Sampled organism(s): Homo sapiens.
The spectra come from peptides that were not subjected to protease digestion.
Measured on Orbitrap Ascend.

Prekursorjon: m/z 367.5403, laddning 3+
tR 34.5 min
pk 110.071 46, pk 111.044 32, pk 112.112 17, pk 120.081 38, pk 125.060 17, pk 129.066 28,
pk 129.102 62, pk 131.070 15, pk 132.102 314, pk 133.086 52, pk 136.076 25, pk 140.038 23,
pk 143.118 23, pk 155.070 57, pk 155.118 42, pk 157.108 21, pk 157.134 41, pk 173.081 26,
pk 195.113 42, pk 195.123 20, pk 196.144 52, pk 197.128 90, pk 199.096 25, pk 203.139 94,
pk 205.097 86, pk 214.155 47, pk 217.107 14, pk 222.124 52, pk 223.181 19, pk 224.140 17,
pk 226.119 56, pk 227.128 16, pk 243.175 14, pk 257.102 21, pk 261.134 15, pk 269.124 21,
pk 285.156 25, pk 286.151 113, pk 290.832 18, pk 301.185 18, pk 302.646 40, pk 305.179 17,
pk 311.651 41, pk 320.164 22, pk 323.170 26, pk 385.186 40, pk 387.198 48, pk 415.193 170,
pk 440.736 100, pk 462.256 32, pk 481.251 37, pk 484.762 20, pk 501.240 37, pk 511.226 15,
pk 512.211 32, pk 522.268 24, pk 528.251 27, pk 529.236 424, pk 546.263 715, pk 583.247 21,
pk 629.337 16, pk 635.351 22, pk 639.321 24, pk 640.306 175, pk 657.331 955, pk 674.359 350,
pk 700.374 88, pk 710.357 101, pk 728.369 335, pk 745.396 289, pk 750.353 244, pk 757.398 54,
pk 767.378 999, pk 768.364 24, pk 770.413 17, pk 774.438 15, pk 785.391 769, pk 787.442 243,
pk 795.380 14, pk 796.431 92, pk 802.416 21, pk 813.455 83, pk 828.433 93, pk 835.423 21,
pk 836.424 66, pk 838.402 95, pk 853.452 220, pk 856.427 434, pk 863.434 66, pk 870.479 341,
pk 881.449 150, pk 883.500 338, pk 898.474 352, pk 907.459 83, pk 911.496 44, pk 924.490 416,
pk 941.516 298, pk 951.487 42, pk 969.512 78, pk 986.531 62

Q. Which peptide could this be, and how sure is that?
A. REENKQIAL
How sure: 99%

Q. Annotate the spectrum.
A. 132.102: y1, 203.139: y2, 286.151: b2, 415.193: b3, 529.236: b4, 657.331: b5, 785.391: b6, 898.474: b7, 969.512: b8, 269.124: b2-NH3, 199.096: b3-H2O²⁺, 511.226: b4-H2O, 512.211: b4-NH3, 639.321: b5-H2O, 640.306: b5-NH3, 320.164: b5-H2O²⁺, 767.378: b6-H2O, 768.364: b6-NH3, 881.449: b7-NH3, 440.736: b7-H2O²⁺, 387.198: a3, 501.240: a4, 629.337: a5, 757.398: a6, 870.479: a7, 941.516: a8